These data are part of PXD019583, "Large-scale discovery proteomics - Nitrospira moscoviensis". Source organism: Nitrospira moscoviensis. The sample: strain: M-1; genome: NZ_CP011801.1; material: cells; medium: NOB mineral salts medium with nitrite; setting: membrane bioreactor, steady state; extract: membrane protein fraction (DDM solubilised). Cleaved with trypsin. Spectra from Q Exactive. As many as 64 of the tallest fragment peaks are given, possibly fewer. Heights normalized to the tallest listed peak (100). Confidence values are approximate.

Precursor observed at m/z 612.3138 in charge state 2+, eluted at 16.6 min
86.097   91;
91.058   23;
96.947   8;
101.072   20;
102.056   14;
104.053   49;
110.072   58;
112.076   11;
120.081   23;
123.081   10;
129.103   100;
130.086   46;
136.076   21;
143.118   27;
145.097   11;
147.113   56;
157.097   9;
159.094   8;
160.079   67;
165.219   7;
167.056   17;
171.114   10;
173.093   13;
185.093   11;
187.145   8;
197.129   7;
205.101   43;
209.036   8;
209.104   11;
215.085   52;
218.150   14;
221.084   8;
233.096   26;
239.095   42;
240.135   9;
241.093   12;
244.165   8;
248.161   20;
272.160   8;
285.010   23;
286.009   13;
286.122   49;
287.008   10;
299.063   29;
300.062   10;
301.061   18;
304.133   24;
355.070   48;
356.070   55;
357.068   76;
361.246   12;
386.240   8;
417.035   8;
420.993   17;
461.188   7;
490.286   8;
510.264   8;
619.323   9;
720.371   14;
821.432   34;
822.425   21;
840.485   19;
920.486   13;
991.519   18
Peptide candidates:
1. MTAVTTEELTK 0.99
Molecular formula: C51H90N12O20S
Calculated mass: 1222.6115 Da
Bond coverage: 9 of 10
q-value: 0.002
Source protein: Large ribosomal subunit protein uL2 (rplB, A0A0K2GAK5)
Position in protein: 16-26
Protein's organism: Nitrospira moscoviensis
Observed mass: 1222.613 Da
Peak labels: 86.097 = imm L/I, 102.056 = imm E, 104.053 = imm M, 129.103 = y1-18, 130.086 = y1-17, 147.113 = y1, 205.101 = a2, 215.085 = b2-18, 233.096 = b2, 248.161 = y2, 272.160 = int(TAV), 286.122 = b3-18, 304.133 = b3, 361.246 = y3, 461.188 = int(TTEE), 490.286 = y4, 619.323 = y5, 720.371 = y6, 821.432 = y7, 920.486 = y8, 991.519 = y9